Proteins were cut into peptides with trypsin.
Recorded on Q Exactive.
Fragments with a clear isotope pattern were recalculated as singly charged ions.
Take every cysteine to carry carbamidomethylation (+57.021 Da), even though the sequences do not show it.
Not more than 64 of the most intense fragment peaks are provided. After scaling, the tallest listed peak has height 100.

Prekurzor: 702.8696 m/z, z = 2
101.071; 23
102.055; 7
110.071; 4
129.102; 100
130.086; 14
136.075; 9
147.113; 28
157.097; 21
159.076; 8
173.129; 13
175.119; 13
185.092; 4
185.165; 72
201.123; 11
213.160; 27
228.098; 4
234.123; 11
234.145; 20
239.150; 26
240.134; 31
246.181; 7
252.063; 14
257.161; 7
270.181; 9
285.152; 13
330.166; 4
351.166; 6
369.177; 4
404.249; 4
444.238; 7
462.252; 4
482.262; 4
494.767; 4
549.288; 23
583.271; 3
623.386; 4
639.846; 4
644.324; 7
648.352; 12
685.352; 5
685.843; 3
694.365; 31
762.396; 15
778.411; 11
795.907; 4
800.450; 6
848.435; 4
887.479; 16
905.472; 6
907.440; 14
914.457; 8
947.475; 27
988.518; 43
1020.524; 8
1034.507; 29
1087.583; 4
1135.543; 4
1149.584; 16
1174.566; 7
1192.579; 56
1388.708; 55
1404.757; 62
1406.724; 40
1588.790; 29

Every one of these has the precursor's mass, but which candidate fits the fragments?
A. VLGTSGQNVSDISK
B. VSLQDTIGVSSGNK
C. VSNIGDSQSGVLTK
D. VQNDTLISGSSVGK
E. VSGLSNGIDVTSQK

A, that is, VLGTSGQNVSDISK. Matching the b and y ions to the spectrum gives 12 for A, 3 for B, 1 for C, 1 for D and 2 for E.

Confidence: 99%
Explained peaks: 129.102: y(1)-H2O, 185.165: a(2), 1192.579: y(12), 694.365: precursor-NH3++, 1034.507: y(10), 147.113: y(1), 213.160: b(2), 947.475: y(9), 549.288: y(5), 101.071: immonium Q, 234.145: y(2), 762.396: y(7), 130.086: y(1)-NH3, 648.352: y(6), 270.181: b(3), 644.324: y(13)-H2O++, 1174.566: y(12)-H2O, 444.238: y(4)-H2O, 462.252: y(4), 1135.543: y(11)